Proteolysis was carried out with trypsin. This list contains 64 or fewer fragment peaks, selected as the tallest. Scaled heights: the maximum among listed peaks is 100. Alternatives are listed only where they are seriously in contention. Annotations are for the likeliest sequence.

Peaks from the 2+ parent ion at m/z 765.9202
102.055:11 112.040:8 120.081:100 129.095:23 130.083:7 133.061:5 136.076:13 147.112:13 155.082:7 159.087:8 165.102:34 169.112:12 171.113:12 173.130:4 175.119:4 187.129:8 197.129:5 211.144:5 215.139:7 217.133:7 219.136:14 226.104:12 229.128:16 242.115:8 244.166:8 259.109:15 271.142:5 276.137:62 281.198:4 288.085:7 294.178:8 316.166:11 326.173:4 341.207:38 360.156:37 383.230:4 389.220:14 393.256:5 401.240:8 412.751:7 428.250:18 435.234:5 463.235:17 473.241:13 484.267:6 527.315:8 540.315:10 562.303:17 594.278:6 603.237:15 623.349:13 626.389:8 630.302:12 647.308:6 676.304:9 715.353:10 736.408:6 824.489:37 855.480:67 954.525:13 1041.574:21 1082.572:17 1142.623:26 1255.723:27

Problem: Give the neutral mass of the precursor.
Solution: It is 1529.826 Da, since (m/z − 1.00728) × 2 gives that value.

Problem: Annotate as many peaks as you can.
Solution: 147.112 y1, 294.178 y2, 393.256 y3, 540.315 y4, 855.480 y7, 428.250 y7^2, 1041.574 y9, 1142.623 y10, 1255.723 y11, 276.137 b2, 389.220 b3, 259.109 b2-NH3, 473.241 b4-NH3, 197.129 int VP, 215.139 int LT, 316.166 int PAF, 401.240 int LTSV, 463.235 int PAFF, 562.303 int PAFFV, 120.081 immonium F

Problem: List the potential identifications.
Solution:
1. FQLTSVPAFFVFK, 99%

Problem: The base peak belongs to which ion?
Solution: m/z 120.081 represents immonium F, namely the immonium ion of phenylalanine.

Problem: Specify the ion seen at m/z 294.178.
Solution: The ion at m/z 294.178 is y2, corresponding to the last 2 residues (FK), charge 1+.

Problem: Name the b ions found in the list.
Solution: b2 and b3.